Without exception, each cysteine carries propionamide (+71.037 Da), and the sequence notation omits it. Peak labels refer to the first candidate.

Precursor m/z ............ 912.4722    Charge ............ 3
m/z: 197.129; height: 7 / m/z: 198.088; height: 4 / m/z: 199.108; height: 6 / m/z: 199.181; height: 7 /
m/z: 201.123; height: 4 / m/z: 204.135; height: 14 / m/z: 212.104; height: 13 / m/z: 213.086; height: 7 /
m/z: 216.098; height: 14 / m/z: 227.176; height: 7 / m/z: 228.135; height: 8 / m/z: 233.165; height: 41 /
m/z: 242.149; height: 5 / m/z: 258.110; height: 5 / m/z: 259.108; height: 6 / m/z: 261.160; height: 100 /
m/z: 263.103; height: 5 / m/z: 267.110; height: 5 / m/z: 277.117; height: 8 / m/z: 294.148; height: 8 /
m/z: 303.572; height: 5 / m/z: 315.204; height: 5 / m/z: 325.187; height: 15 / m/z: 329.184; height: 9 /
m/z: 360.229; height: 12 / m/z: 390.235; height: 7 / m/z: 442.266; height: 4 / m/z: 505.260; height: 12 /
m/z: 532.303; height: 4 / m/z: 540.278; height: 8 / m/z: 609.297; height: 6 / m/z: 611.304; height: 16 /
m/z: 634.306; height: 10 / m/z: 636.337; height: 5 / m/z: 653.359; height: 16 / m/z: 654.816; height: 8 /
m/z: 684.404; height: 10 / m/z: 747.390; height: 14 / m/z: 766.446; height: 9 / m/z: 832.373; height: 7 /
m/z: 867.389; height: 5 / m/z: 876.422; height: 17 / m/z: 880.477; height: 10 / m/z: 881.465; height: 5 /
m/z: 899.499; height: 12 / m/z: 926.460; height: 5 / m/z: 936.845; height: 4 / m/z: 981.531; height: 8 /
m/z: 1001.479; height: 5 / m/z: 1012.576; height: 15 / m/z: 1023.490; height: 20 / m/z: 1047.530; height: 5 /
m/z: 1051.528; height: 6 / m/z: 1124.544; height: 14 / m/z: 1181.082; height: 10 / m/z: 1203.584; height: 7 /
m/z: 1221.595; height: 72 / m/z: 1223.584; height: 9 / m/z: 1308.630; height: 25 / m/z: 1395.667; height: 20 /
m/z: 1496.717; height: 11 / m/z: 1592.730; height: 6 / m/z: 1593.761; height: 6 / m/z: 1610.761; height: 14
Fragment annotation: 204.135 y2, 390.235 y4, 505.260 y5, 634.306 y6, 747.390 y7, 876.422 y8, 1023.490 y9, 1124.544 y10, 1221.595 y11, 611.304 y11++, 1308.630 y12, 654.816 y12++, 1395.667 y13, 1496.717 y14, 1610.761 y15, 261.160 b2, 360.229 b3, 684.404 b6, 899.499 b8, 1012.576 b9, 1203.584 y11-H2O, 1592.730 y15-H2O, 233.165 a2, 197.129 int(VP), 198.088 int(SQ-H2O), 199.108 int(PT), 199.181 int(LL-CO), 201.123 int(IS), 212.104 int(PN), 216.098 int(SQ), 227.176 int(LL), 228.135 int(NI), 242.149 int(QL), 259.108 int(FE-H2O), 277.117 int(FE), 325.187 int(PNI), 329.184 int(ISQ), 442.266 int(ISQL), 540.278 int(PNISQ), 653.359 int(PNISQL)
Proposed peptide: IFVPNISQLLNTSSPTFELEDSVGK
How sure: 99%
Precursor error: -4.3 ppm; Backbone bonds with an ion: 18 of 24; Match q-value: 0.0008; Precursor neutral mass: 2734.395 Da; Order not fixed by the main ion series: I1-F2, P4-I6, S7-Q8, S22-V23, G24-K25

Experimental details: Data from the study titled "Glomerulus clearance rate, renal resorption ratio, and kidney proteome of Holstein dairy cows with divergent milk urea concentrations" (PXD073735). Sample organism: Bos taurus. Conditions of this sample: strain: German Holstein; material: kidney cortex and medulla; medium: total mixed ration, 15% crude protein. Proteins were subjected to digestion with trypsin. MS instrument: Q Exactive HF.